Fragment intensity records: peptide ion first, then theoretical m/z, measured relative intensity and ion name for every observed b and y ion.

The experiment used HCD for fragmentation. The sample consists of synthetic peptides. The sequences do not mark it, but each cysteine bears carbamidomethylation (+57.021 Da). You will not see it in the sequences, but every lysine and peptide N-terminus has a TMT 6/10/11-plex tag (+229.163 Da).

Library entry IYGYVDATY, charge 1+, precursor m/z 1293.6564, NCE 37
Ion at 182.081, int. 1 y1
Ion at 283.129, int. 2 y2
Ion at 343.254, int. 93 b1
Ion at 506.318, int. 53 b2
Ion at 563.339, int. 100 b3
Ion at 726.402, int. 60 b4
Ion at 825.471, int. 14 b5
Ion at 940.498, int. 65 b6
Ion at 1011.535, int. 7 b7
Ion at 1112.583, int. 1 b8

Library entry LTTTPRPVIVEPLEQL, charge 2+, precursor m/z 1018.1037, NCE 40
Ion at 132.102, int. 24 y1
Ion at 260.160, int. 18 y2
Ion at 343.254, int. 100 b1
Ion at 389.203, int. 4 y3
Ion at 444.302, int. 47 b2
Ion at 545.350, int. 43 b3
Ion at 548.340, int. 23 b8++
Ion at 599.340, int. 15 y5
Ion at 604.882, int. 36 b9++
Ion at 646.397, int. 92 b4
Ion at 654.416, int. 34 b10++
Ion at 718.937, int. 89 b11++
Ion at 767.464, int. 46 b12++
Ion at 824.006, int. 20 b13++
Ion at 888.527, int. 21 b14++
Ion at 899.551, int. 9 b6
Ion at 952.556, int. 3 b15++
Ion at 996.604, int. 2 b7
Ion at 1095.672, int. 5 b8
Ion at 1208.756, int. 10 b9
Ion at 1307.825, int. 5 b10
Ion at 1389.810, int. 14 y12
Ion at 1436.867, int. 27 b11
Ion at 1490.858, int. 3 y13
Ion at 1591.905, int. 5 y14
Ion at 1692.953, int. 7 y15

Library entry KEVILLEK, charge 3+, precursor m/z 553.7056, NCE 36
Ion at 294.218, int. 8 b1++
Ion at 309.705, int. 2 y3++
Ion at 358.739, int. 88 b2++
Ion at 376.276, int. 33 y1
Ion at 408.273, int. 100 b3++
Ion at 464.815, int. 96 b4++
Ion at 505.318, int. 49 y2
Ion at 521.357, int. 83 b5++
Ion at 577.899, int. 31 b6++
Ion at 587.428, int. 3 b1
Ion at 618.402, int. 54 y3
Ion at 642.421, int. 18 b7++
Ion at 716.471, int. 7 b2
Ion at 731.486, int. 46 y4
Ion at 815.539, int. 9 b3
Ion at 844.570, int. 24 y5
Ion at 928.623, int. 10 b4
Ion at 943.639, int. 8 y6
Ion at 1041.707, int. 8 b5
Ion at 1072.682, int. 5 y7
Ion at 1154.791, int. 4 b6
Ion at 1283.834, int. 3 b7

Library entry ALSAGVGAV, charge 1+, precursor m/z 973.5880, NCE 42
Ion at 118.086, int. 1 y1
Ion at 301.207, int. 100 b1
Ion at 414.291, int. 50 b2
Ion at 501.323, int. 51 b3
Ion at 572.361, int. 26 b4
Ion at 629.382, int. 39 b5
Ion at 728.450, int. 5 b6
Ion at 785.472, int. 3 b7

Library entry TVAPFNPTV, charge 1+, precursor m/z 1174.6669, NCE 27
Ion at 316.187, int. 7 y3
Ion at 331.218, int. 7 b1
Ion at 430.230, int. 7 y4
Ion at 430.286, int. 26 b2
Ion at 501.323, int. 100 b3
Ion at 598.376, int. 4 b4
Ion at 674.351, int. 35 y6
Ion at 745.445, int. 28 b5
Ion at 844.456, int. 3 y8
Ion at 859.488, int. 95 b6
Ion at 956.540, int. 4 b7
Ion at 1057.588, int. 12 b8

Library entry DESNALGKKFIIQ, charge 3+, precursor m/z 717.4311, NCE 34
Ion at 147.076, int. 76 y1
Ion at 260.160, int. 41 y2
Ion at 345.197, int. 100 b1
Ion at 474.240, int. 59 b2
Ion at 561.272, int. 24 b3
Ion at 617.918, int. 12 y6++
Ion at 637.361, int. 47 b8++
Ion at 646.429, int. 47 y7++
Ion at 675.315, int. 35 b4
Ion at 702.971, int. 18 y8++
Ion at 746.352, int. 41 b5
Ion at 795.511, int. 6 y10++
Ion at 815.990, int. 12 b9++
Ion at 839.027, int. 24 y11++
Ion at 859.436, int. 18 b6
Ion at 877.571, int. 12 y5
Ion at 889.524, int. 18 b10++
Ion at 903.548, int. 24 y12++
Ion at 916.457, int. 6 b7
Ion at 946.066, int. 18 b11++
Ion at 1002.608, int. 12 b12++

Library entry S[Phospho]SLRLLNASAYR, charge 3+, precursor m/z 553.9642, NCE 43
Ion at 175.119, int. 100 y1
Ion at 338.182, int. 10 y2
Ion at 377.197, int. 14 b4++
Ion at 397.169, int. 7 b1
Ion at 409.219, int. 11 y3
Ion at 433.739, int. 4 b5++
Ion at 484.201, int. 3 b2
Ion at 490.281, int. 2 b6++
Ion at 496.251, int. 23 y4
Ion at 532.304, int. 4 y9++
Ion at 547.302, int. 12 b7++
Ion at 567.289, int. 29 y5
Ion at 582.821, int. 3 b8++
Ion at 588.846, int. 4 y10++
Ion at 597.285, int. 4 b3
Ion at 626.337, int. 3 b9++
Ion at 632.362, int. 5 y11++
Ion at 681.331, int. 58 y6
Ion at 794.416, int. 21 y7
Ion at 907.500, int. 19 y8